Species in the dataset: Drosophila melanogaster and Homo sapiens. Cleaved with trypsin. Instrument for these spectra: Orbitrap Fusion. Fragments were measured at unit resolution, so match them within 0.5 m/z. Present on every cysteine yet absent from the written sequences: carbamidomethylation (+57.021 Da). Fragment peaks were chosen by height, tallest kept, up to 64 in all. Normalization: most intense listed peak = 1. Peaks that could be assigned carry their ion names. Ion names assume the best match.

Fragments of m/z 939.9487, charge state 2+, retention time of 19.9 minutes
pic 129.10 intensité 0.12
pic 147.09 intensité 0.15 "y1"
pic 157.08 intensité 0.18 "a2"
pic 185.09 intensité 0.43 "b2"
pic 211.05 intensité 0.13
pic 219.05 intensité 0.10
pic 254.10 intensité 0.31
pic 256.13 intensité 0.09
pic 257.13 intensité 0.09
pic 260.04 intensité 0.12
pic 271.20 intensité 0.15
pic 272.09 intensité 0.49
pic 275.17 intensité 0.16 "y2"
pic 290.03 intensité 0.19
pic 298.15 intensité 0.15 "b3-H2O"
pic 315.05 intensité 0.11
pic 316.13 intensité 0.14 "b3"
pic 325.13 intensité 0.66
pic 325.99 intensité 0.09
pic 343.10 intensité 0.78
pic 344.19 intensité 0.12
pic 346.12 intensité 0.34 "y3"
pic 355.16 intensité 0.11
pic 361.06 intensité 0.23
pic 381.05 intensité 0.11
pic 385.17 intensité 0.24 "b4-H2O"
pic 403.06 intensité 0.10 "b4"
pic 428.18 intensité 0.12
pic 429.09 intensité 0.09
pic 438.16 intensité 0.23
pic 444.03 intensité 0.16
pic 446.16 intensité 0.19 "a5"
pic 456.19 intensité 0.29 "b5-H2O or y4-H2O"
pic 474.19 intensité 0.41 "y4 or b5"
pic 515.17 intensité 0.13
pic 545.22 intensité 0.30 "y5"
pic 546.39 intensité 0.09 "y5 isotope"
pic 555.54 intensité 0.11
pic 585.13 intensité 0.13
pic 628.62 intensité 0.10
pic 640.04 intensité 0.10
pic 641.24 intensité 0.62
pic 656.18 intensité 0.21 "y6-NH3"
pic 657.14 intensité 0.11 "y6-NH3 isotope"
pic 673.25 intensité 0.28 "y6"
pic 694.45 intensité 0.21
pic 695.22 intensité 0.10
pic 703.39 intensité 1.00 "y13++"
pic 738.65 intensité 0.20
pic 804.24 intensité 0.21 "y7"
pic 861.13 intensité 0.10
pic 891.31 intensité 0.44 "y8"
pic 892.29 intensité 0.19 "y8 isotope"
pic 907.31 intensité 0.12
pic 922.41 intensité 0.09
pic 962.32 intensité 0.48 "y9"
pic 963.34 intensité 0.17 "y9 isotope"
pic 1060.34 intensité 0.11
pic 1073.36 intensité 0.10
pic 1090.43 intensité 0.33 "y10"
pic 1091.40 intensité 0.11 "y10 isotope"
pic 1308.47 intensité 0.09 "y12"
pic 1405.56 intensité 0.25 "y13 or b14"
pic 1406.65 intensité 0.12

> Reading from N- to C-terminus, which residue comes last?
Lysine (K).

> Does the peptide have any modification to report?
No, none.

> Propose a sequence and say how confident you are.
IAMSAPSMQASMQAQAQK, 0.99

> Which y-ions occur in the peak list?
y1, y2, y3, y5, y6, y7, y8, y9, y10, y12 and y13.

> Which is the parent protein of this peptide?
High mobility group protein DSP1 (Dsp1, Q24537, Drosophila melanogaster), residues 344 to 361; it is shared, with other genes numbering 1.

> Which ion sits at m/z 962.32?
For m/z 962.32, the assignment is y9: the last 9 residues (ASMQAQAQK), charge 1+.